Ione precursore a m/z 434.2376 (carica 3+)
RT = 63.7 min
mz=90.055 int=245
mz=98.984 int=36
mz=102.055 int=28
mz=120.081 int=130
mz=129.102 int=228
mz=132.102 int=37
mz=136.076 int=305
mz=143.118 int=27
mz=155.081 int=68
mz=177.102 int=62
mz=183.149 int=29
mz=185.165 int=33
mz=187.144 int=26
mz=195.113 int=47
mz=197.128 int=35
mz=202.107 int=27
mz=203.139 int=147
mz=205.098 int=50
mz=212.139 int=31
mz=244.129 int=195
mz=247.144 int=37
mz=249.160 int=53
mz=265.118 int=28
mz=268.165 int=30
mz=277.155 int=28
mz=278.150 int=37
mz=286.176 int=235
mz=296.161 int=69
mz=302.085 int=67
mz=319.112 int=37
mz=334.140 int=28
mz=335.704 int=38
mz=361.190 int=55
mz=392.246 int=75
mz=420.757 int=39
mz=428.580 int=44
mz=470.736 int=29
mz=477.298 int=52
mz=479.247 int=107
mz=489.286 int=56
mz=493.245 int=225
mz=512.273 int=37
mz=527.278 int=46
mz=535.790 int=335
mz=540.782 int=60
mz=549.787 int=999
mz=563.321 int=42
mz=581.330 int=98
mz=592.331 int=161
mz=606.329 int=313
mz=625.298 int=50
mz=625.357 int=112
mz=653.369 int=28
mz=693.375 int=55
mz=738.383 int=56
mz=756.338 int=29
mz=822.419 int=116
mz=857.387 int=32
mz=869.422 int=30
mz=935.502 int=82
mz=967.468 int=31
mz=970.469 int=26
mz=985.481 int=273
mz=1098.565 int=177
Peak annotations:
y1 90.06
y2 203.14
b3 361.19
b4 489.29
b6 693.38
b7 822.42
b8 985.48
b8²⁺ 493.25
b9 1098.57
b9²⁺ 549.79
b10²⁺ 606.33
y9-H2O²⁺ 527.28
b2-H2O 212.14
b8-H2O 967.47
b9-H2O²⁺ 540.78
int GF-CO 177.10
int GF 205.10
int YI-CO 249.16
int YI 277.16
int GFE 334.14
immonium E 102.06
immonium F 120.08
immonium Y 136.08
Possible identities:
1. KTMKGFEYILA	0.99
Mods: none
Chemical formula: C61H97N13O16S
Monoisotopic mass: 1299.6897 Da
Precursor error: +1.0 ppm
Cleavages seen: 7 of 10
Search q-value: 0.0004
Protein: PRELI domain-containing protein 1, mitochondrial (PRELID1, Q9Y255)
Position in protein: 157-167
Measured neutral mass: 1299.691 Da
Stretches of unproven order: K1-M3, G5-F6

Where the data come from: Sampled organism(s): Homo sapiens. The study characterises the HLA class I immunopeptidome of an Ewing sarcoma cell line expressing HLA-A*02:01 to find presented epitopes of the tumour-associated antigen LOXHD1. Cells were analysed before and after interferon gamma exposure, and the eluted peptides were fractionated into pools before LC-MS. Sample conditions: run type: fraction series; strain: SK-N-MC expressing HLA-A*02:01; material: cells; health: Ewing sarcoma; treatment: interferon gamma; dose: 100 IU/mL; time: 24 h; extract: HLA class I peptides (bb7.2 immunoprecipitation); fraction: 6. No digest: the peptides were measured without adding a protease. Acquisition details: instrument Orbitrap Fusion, fragmentation HCD.